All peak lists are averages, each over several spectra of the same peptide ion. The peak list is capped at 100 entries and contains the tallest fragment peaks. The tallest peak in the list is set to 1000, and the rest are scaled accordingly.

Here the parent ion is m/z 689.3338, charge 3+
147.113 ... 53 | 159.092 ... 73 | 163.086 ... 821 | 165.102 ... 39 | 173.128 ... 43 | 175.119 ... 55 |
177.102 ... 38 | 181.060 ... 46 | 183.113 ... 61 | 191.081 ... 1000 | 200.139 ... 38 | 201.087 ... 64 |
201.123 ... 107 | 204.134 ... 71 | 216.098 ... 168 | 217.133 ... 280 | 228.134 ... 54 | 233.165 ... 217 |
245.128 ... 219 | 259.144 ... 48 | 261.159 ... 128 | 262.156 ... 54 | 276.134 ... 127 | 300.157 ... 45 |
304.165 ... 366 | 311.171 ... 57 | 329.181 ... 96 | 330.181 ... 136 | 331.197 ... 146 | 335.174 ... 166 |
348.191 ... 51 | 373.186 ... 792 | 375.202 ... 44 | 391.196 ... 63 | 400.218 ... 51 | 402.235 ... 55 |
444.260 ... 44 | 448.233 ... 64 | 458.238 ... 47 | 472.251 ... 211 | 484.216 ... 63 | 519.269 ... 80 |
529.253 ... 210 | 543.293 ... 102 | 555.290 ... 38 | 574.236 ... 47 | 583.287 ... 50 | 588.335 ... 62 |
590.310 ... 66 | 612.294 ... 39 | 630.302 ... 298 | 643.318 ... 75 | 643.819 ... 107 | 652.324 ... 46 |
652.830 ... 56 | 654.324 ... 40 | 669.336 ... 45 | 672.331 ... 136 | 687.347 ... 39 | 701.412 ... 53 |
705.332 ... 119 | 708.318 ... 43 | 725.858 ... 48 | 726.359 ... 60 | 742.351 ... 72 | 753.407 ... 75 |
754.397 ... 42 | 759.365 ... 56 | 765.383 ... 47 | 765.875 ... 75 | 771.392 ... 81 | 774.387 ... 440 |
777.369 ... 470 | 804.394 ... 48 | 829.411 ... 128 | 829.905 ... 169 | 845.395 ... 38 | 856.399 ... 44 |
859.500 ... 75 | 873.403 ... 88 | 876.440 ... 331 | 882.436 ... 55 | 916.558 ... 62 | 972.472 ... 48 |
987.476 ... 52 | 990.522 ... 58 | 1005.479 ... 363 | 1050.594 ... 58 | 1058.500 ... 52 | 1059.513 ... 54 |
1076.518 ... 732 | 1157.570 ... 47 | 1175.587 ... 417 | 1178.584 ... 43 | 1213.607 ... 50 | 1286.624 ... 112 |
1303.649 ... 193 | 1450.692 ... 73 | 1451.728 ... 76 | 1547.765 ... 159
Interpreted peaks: 147.113 [y1], 990.522 [y9], 652.830 [y12++], 1451.728 [y13], 726.359 [y13++], 1076.518 [b9], 228.134 [y4-NH3++], 672.331 [y6-NH3], 1286.624 [y12-H2O], 643.819 [y12-H2O++], 765.875 [y14-H2O++], 972.472 [b8-NH3], 1058.500 [b9-H2O], 1059.513 [b9-NH3], 630.302 [b11-NH3++]
Match: C(+57.02)PLFPM(+15.99)ARSISTC(+57.02)GPLDK (0.55)

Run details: Sample origin: Mus musculus. The data were collected using HCD fragmentation.